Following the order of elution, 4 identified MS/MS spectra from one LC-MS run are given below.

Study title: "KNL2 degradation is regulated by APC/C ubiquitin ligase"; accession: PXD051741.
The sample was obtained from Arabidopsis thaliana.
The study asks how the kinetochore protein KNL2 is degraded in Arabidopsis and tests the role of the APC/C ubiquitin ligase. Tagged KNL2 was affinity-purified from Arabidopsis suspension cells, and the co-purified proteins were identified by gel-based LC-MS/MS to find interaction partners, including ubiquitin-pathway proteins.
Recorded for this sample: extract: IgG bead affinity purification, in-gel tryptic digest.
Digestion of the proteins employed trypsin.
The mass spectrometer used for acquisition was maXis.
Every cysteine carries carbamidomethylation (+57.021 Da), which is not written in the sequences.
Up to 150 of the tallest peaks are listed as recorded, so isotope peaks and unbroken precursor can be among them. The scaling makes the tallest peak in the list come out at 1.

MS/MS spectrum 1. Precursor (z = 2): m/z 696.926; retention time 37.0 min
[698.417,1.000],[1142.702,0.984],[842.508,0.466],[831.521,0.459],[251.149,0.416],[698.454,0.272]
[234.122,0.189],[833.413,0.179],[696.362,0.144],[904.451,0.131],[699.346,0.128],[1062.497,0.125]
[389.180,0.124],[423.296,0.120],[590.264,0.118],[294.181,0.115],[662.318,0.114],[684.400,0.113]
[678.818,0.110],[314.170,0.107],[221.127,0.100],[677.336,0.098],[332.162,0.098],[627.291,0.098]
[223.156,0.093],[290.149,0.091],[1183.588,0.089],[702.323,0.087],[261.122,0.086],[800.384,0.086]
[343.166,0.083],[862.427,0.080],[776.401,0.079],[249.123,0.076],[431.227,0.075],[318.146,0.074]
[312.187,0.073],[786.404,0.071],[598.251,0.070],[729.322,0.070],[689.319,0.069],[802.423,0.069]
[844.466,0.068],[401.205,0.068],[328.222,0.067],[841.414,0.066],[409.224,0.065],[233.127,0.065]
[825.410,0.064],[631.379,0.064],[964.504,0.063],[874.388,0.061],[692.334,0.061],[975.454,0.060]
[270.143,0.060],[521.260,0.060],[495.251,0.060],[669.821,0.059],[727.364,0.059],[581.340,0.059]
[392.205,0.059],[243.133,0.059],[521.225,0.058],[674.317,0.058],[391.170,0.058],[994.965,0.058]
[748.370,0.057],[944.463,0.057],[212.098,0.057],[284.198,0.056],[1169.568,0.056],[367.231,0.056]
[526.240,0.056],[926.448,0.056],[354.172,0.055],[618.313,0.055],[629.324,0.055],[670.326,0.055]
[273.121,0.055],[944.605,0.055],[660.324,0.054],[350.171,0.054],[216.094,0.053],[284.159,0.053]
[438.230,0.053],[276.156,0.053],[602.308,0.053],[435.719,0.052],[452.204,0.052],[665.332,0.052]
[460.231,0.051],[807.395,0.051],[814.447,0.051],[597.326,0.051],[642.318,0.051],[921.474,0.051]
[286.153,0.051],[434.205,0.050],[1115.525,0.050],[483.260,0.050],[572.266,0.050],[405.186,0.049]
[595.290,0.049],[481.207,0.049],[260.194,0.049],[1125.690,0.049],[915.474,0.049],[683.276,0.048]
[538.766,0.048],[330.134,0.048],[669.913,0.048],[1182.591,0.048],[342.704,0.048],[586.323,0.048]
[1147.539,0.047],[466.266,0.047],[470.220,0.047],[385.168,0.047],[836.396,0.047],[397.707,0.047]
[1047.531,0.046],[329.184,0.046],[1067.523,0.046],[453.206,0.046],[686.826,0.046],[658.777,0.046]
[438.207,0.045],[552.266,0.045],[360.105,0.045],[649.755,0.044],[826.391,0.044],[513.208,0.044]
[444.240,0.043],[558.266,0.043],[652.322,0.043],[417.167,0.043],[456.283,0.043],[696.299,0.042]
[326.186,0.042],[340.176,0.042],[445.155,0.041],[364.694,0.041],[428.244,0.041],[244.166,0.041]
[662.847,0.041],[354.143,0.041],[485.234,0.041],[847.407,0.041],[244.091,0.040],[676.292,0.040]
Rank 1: LHPTLPLLVPHR
Estimated confidence: highly likely
Intensity explained: 18% | Precursor neutral mass: 1391.837 Da
Marked peaks: 409.22 [y(3) +PHR], 831.52 [y(7)], 944.61 [y(8) +L], 1142.70 [y(10) +PT], 251.15 [b(2) +LH], 392.21 [y(3)-NH3], 1125.69 [y(10)-NH3], 631.38 [y(11)-H2O 2+], 223.16 [a(2)], 423.30 [int. PLLV]

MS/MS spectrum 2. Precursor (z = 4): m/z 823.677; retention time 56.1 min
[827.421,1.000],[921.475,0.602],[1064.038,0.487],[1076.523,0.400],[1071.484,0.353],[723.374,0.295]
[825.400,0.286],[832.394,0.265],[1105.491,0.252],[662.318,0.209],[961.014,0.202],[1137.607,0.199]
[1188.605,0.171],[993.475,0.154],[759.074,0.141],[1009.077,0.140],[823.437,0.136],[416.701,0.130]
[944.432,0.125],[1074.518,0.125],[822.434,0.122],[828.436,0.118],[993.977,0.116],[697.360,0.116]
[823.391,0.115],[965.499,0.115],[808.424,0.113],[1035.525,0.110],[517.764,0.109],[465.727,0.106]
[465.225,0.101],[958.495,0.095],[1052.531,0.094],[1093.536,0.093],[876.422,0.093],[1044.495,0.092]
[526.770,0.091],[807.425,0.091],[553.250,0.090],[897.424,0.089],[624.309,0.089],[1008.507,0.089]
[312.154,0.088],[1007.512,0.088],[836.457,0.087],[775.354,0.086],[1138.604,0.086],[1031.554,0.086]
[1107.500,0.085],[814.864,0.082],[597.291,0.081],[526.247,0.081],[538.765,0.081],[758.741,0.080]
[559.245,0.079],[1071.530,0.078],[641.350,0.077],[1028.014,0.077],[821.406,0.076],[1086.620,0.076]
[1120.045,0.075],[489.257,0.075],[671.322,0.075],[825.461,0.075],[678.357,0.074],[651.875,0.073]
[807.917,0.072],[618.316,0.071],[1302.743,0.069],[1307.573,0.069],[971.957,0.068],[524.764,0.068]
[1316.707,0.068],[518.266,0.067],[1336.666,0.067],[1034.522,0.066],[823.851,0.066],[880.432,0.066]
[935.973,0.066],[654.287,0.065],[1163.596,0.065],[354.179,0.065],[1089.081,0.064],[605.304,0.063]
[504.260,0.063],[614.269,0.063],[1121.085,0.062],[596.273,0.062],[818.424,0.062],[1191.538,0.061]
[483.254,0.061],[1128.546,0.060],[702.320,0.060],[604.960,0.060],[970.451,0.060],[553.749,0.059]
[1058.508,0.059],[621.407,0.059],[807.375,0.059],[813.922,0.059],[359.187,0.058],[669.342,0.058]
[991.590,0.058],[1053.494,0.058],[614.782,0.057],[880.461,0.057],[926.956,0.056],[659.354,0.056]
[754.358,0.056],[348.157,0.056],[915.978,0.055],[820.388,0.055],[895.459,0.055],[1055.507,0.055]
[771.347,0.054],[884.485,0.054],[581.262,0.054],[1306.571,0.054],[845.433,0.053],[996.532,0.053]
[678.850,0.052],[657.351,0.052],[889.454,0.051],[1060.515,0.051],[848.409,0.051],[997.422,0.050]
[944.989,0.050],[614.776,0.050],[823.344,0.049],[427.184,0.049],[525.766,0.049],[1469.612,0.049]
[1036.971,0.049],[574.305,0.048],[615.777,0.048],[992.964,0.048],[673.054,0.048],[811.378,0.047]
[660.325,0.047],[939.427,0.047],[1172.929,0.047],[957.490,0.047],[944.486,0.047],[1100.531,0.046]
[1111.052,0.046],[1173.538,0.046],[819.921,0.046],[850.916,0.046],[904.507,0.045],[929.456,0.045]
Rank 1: AAHSSAVVLESIGDIPEAEVKPPDNVLFVCK
Estimated confidence: highly likely
Intensity explained: 20% | Precursor neutral mass: 3290.679 Da
Marked peaks: 1188.61 [y(10)], 1316.71 [y(11) +K], 808.42 [y(14) 2+ +AEV], 921.48 [y(16) 2+ +PE], 1035.53 [y(18) 2+ +DI], 1064.04 [y(19) 2+ +G], 624.31 [b(7)], 723.37 [b(8) +V], 836.46 [b(9) +L], 965.50 [b(10) +E], 483.25 [b(10) 2+], 1052.53 [b(11) +S], 526.77 [b(11) 2+], 669.34 [b(14) 2+ +IGD], 1074.52 [y(9)-NH3], 1034.52 [b(11)-H2O], 517.76 [b(11)-H2O 2+], 574.31 [b(12)-H2O 2+], 660.33 [b(14)-H2O 2+], 526.25 [int. PEAEV], 518.27 [b(11)-H2O 2+ isotope]

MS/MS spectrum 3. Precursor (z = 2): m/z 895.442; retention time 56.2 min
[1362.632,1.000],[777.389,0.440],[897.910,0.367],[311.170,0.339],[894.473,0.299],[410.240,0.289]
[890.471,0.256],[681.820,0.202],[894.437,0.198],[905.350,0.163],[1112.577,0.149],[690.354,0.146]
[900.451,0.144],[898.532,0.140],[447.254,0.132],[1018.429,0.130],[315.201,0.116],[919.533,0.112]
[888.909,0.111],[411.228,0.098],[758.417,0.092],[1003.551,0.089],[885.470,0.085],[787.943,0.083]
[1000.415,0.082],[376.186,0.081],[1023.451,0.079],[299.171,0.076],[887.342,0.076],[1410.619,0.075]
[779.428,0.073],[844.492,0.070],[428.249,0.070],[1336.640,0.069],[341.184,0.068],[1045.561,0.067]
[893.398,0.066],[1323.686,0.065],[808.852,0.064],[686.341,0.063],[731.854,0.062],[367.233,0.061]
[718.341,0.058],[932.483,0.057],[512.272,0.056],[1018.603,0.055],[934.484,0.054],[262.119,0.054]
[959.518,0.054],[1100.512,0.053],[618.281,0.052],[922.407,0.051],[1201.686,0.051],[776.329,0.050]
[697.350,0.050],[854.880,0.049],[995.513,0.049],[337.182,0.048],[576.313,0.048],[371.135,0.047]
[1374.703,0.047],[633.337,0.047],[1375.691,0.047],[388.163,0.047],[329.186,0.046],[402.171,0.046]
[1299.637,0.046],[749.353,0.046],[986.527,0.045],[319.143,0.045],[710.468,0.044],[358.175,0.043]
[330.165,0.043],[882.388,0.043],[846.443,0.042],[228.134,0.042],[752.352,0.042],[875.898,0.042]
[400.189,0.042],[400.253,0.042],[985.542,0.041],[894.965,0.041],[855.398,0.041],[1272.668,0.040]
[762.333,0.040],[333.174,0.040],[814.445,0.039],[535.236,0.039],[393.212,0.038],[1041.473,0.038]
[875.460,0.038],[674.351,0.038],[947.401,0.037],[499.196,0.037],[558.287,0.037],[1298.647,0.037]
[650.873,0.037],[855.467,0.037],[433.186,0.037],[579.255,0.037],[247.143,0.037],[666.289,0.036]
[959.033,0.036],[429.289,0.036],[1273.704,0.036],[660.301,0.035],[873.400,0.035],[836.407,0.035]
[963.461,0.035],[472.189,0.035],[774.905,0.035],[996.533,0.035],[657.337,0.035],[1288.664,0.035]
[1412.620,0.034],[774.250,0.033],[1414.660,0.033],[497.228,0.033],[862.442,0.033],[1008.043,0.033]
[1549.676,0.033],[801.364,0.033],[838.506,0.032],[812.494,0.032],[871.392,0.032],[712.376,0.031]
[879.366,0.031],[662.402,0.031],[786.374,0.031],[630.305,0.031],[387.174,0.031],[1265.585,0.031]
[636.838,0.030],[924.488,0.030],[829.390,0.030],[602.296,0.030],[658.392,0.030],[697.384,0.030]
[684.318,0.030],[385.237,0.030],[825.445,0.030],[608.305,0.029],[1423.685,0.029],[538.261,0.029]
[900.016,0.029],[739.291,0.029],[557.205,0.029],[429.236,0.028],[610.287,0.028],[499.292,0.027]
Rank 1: NLTVPELTQQM[+15.9949]WDAK
Estimated confidence: almost certain
Intensity explained: 24% | Precursor neutral mass: 1788.869 Da
Marked peaks: 333.17 [y(3) +DAK], 666.29 [y(5) +M[+15.9949]W], 922.41 [y(7) +QQ], 1023.45 [y(8) +T], 1265.59 [y(10) +EL], 1362.63 [y(11) +P], 681.82 [y(11) 2+], 228.13 [b(2) +NL], 329.19 [b(3) +T], 428.25 [b(4) +V], 996.53 [b(9)], 602.30 [y(5)-CH4SO], 776.33 [y(6)-H2O], 311.17 [b(3)-H2O], 410.24 [b(4)-H2O], 411.23 [b(4)-NH3], 400.25 [a(4)], 697.35 [int. PELTQQ]

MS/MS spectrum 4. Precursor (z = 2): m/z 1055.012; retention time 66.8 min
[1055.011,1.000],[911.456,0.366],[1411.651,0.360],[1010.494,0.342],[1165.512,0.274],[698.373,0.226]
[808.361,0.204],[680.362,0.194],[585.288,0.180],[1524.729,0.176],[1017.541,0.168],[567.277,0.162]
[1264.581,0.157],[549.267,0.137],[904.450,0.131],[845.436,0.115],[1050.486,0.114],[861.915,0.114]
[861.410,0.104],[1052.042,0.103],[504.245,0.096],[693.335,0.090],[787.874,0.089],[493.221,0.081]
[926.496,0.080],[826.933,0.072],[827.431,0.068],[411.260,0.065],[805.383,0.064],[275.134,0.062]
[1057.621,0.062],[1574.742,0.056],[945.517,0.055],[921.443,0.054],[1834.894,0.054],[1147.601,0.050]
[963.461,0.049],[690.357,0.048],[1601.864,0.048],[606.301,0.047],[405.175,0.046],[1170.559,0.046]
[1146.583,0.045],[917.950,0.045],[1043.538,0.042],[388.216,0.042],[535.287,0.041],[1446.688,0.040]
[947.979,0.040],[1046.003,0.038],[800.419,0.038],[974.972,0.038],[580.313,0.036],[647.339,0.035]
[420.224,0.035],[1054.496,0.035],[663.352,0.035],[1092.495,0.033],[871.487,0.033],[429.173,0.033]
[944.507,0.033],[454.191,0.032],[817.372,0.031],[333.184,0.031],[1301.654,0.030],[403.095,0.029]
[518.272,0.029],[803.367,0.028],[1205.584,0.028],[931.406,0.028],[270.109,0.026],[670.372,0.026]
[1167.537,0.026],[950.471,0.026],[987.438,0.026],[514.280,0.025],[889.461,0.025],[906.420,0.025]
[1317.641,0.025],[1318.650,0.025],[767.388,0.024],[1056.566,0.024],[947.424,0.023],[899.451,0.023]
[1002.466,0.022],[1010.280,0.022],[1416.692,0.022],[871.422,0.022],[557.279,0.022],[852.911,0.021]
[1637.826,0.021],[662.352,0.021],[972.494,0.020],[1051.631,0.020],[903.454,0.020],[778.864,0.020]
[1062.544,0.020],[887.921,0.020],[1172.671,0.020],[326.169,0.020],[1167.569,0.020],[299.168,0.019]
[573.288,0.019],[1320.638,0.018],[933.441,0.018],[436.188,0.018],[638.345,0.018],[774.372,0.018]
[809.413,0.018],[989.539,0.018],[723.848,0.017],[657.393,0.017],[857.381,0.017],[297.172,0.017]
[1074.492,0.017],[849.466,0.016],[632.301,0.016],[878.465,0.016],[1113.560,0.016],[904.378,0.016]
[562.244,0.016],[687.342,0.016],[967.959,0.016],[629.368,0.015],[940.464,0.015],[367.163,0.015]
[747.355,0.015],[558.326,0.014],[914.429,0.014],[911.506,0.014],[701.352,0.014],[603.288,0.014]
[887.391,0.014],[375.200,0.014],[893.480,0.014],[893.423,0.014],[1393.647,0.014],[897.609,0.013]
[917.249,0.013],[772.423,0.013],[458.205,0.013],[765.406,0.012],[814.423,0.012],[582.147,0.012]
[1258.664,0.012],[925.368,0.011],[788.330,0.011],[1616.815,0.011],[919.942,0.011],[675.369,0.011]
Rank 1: ESAPSIIFVDEIDSLCGTR
Estimated confidence: almost certain
Intensity explained: 51% | Precursor neutral mass: 2108.009 Da
Marked peaks: 333.18 [y(3) +GTR], 493.22 [y(4) +C], 606.30 [y(5) +L], 693.34 [y(6) +S], 808.36 [y(7) +D], 921.44 [y(8) +I], 1050.49 [y(9) +E], 1165.51 [y(10) +D], 1264.58 [y(11) +V], 1411.65 [y(12) +F], 1524.73 [y(13) +I], 1637.83 [y(14) +I], 911.46 [y(16) 2+ +PS], 585.29 [b(6)], 698.37 [b(7) +I], 845.44 [b(8) +F], 944.51 [b(9) +V], 1301.65 [b(12) +DEI], 1416.69 [b(13) +D], 1616.82 [b(15) +SL], 1393.65 [y(12)-H2O], 270.11 [b(3)-H2O], 367.16 [b(4)-H2O], 454.19 [b(5)-H2O], 567.28 [b(6)-H2O], 680.36 [b(7)-H2O], 926.50 [b(9)-H2O], 1170.56 [b(11)-H2O], 670.37 [a(7)], 1046.00 [prec-H2O 2+], 1055.01 [prec 2+], 411.26 [int. PSII], 558.33 [int. PSIIF], 657.39 [int. PSIIFV]